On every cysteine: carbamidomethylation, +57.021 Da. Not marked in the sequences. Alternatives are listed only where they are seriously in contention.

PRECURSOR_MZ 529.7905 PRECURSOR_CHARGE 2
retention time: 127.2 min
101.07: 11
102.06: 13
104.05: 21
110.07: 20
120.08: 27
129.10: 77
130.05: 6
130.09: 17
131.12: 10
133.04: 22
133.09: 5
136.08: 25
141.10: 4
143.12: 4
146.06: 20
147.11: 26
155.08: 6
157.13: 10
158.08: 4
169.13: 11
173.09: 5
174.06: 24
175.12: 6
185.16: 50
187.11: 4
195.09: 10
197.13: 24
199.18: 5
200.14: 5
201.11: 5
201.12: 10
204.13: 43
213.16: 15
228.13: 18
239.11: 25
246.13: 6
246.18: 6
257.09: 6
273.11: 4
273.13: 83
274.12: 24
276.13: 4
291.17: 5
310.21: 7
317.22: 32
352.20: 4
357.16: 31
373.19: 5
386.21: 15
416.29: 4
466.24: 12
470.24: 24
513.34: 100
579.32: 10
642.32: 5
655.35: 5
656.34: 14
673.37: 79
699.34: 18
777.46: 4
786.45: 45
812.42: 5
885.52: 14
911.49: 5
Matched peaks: Imm-M = 104.05 | y(1)-H2O = 129.10 | y(1)-NH3 = 130.09 | Imm-C(cam) = 133.04 | a(1) = 146.06 | y(1) = 147.11 | internal PV-CO = 169.13 | b(1) = 174.06 | internal VL-CO = 185.16 | y(2)-NH3 = 187.11 | internal PV = 197.13 | y(2) = 204.13 | internal VL = 213.16 | internal LC-CO = 246.13 | b(2) = 273.13 | internal LC = 274.12 | internal PVI = 310.21 | y(3) = 317.22 | internal CPV = 357.16 | internal VLC = 373.19 | b(3) = 386.21 | y(4) = 416.29 | internal VLCP = 470.24 | y(5) = 513.34 | y(6)-NH3 = 656.34 | y(6) = 673.37 | y(7) = 786.45 | y(8) = 885.52
First choice: [+42.0106]-MVLCPVIGK
Match confidence: very high
Runners-up: none found
Elemental formula: C47H83N11O12S2 | Cleavages seen: 8 of 8 | Organism: Homo sapiens | Observed mass: 1057.566 Da

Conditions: The sample is from Homo sapiens. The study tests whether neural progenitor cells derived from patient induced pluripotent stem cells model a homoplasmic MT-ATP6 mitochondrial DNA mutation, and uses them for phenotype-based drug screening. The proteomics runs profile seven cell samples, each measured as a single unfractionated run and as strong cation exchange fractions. Recorded for this sample: method: strong cation exchange fractionation; extract: strong cation exchange peptide fraction; fraction: SCX fraction 2. The protein sample was treated with trypsin for digestion. How were the ions fragmented? By HCD.